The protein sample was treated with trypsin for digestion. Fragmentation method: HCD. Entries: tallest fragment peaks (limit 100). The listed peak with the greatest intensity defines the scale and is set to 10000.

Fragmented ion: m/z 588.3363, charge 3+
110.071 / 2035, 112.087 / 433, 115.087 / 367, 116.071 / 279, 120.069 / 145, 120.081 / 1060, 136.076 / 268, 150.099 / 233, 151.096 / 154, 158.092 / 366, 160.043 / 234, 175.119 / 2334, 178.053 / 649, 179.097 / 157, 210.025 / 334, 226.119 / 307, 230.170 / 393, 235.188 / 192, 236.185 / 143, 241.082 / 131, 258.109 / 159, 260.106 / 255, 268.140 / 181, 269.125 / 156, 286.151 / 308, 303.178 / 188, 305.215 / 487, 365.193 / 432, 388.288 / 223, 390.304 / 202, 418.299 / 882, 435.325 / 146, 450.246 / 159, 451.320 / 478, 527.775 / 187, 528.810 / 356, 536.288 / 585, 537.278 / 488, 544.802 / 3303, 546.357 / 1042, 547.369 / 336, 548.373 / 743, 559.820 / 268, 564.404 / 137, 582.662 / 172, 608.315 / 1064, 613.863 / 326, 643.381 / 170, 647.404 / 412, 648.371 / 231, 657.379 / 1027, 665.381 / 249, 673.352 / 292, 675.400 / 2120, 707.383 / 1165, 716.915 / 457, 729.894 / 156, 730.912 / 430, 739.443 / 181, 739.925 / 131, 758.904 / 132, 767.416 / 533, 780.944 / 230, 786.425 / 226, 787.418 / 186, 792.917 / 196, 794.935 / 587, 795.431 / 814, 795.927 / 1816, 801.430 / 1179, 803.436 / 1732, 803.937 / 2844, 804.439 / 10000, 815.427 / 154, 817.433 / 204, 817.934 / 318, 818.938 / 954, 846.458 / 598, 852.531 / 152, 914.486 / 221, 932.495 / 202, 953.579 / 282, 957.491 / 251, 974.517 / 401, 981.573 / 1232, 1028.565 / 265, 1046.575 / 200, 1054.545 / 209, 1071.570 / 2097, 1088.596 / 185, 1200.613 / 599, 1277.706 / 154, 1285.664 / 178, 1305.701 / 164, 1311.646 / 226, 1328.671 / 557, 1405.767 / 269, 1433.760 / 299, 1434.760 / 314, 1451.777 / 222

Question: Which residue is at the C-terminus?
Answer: That is arginine (R).

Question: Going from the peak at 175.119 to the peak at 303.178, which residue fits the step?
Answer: A residue mass of 128.059, that of glutamine (Q), matches the observed gap of 128.059.

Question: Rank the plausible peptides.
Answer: [TMTpro]-LQEPQRVASFQR
ID confidence: 0.99

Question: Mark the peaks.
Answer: 112.087 -> imm. R-NH3; 120.081 -> imm. F; 158.092 -> y1-NH3; 175.119 -> y1; 286.151 -> y2-NH3; 303.178 -> y2; 305.215 -> whole tag; 390.304 -> a1; 418.299 -> b1; 450.246 -> y3; 528.810 -> b6 2+; 536.288 -> y9-NH3 2+; 537.278 -> y4; 544.802 -> y9 2+; 546.357 -> b2; 582.662 -> precursor-NH3 3+; 608.315 -> y5; 613.863 -> b8 2+; 647.404 -> a3; 648.371 -> b9-H2O 2+; 657.379 -> b9 2+; 673.352 -> y11 2+; 675.400 -> b3; 707.383 -> y6; 730.912 -> b10 2+; 786.425 -> b11-NH3 2+; 794.935 -> b11 2+; 795.431 -> b11 2+ 13C; 846.458 -> y7-NH3; 974.517 -> y8-NH3; 1071.570 -> y9-NH3; 1088.596 -> y9; 1200.613 -> y10-NH3; 1328.671 -> y11-NH3